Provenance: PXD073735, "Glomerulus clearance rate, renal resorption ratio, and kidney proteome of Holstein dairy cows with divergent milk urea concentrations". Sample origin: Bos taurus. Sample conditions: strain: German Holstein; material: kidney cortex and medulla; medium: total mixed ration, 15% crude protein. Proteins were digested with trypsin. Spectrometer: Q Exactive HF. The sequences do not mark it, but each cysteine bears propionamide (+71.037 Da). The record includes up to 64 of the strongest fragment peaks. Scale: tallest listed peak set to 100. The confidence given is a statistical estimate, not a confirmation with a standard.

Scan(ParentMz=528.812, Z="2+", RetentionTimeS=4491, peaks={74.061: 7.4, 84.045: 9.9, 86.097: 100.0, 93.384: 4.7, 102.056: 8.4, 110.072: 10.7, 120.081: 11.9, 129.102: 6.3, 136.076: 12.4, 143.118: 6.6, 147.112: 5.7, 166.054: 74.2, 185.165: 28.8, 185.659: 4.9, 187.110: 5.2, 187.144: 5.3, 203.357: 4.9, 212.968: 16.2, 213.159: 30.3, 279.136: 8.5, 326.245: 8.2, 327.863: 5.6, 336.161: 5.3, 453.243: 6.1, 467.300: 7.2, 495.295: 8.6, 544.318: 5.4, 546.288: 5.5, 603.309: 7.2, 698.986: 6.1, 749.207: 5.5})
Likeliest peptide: LVLAGGPLGIM[Oxidation] - 0.99
Modified residues: oxidation on M11 | Formula: C48H85N11O13S | Theoretical neutral mass: 1055.6049 Da | Intensity explained: 64% | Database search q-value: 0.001 | From protein: Isovaleryl-CoA dehydrogenase, mitochondrial (IVD, Q3SZI8) | Residues: 288-298 | Taxon: Bos taurus | Measured neutral mass: 1055.609 Da | Order taken from the database: L1-V2, A4-G5, P7-L8
Ions assigned: 86.097 (L/I immonium); 102.056 (y1-CH4SO); 166.054 (y1); 185.165 (a2); 213.159 (b2); 279.136 (y2); 326.245 (b3); 336.161 (y3); 546.288 (y5); 603.309 (y6)